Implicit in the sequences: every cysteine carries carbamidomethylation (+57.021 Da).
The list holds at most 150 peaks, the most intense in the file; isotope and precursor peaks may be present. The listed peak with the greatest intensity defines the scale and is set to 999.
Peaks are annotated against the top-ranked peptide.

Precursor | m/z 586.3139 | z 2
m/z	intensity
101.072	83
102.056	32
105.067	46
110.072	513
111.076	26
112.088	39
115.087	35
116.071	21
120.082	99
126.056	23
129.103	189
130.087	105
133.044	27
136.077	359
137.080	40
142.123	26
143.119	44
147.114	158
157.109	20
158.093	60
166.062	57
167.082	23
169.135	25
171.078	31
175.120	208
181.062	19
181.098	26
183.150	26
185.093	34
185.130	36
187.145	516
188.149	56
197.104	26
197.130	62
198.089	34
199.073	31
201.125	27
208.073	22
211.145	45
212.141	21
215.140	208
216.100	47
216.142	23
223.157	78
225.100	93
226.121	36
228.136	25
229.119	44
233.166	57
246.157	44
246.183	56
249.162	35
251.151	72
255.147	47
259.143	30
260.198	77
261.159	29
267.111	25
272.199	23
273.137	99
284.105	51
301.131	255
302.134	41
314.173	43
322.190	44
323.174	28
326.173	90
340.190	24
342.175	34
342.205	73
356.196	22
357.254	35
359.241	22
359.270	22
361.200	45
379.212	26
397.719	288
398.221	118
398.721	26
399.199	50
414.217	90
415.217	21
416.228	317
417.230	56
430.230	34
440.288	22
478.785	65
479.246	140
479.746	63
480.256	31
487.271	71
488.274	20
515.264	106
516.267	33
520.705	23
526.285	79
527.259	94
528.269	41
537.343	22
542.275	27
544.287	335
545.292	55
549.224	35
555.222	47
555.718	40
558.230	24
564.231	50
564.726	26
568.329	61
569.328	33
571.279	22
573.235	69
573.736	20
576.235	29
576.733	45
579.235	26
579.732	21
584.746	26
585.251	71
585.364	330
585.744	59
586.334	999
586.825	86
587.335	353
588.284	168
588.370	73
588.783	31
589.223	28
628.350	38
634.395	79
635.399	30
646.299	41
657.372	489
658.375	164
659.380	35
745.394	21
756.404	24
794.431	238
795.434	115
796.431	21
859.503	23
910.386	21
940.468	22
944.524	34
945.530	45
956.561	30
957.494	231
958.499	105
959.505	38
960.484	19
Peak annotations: 101.072 (imm. Q) | 110.072 (imm. H) | 111.076 (imm. H isotope) | 112.088 (imm. R-NH3) | 136.077 (imm. Y) | 137.080 (imm. Y isotope) | 157.109 (y(1)-H2O) | 158.093 (y(1)-NH3) | 167.082 (internal PS-H2O) | 175.120 (y(1)) | 185.093 (internal PS) | 187.145 (a(2)) | 188.149 (a(2) isotope) | 197.130 (b(2)-H2O) | 215.140 (b(2)) | 216.142 (b(2) isotope) | 223.157 (internal HI-CO) | 226.121 (internal QP) | 251.151 (internal HI) | 273.137 (internal YH-CO) | 301.131 (internal YH) | 302.134 (internal YH isotope) | 379.212 (internal HIQ) | 397.719 (y(7)^2+) | 398.221 (y(7)^2+ isotope) | 398.721 (y(7)^2+ 2nd isotope) | 399.199 (y(4)-NH3) | 414.217 (internal IYH) | 415.217 (internal IYH isotope) | 416.228 (y(4)) | 417.230 (y(4) isotope) | 479.246 (y(8)^2+) | 479.746 (y(8)^2+ isotope) | 487.271 (a(4)) | 488.274 (a(4) isotope) | 515.264 (b(4)) | 516.267 (b(4) isotope) | 527.259 (y(5)-NH3) | 542.275 (internal YHIQ) | 544.287 (y(5)) | 545.292 (y(5) isotope) | 628.350 (b(5)) | 657.372 (y(6)) | 658.375 (y(6) isotope) | 659.380 (y(6) 2nd isotope) | 756.404 (b(6)) | 794.431 (y(7)) | 795.434 (y(7) isotope) | 796.431 (y(7) 2nd isotope) | 940.468 (y(8)-NH3) | 957.494 (y(8)) | 958.499 (y(8) isotope) | 959.505 (y(8) 2nd isotope)
Ranking:
1. TIYHIQPSGR (90%)
Calculated monoisotopic mass: 1170.6146 Da; Share of listed intensity explained: 52%; Cleavages seen: 6 of 9; Taxon: Candida albicans; Neutral mass: 1170.613 Da; Residues whose order the peaks leave open: T1-I2, P7-G9

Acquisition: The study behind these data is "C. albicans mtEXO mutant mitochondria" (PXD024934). The sample is from Candida albicans. Conditions of this sample: material: isolated mitochondria; extract: FASP trypsin digest. The peptides result from digestion with trypsin. Measured on LTQ Orbitrap Elite (HCD).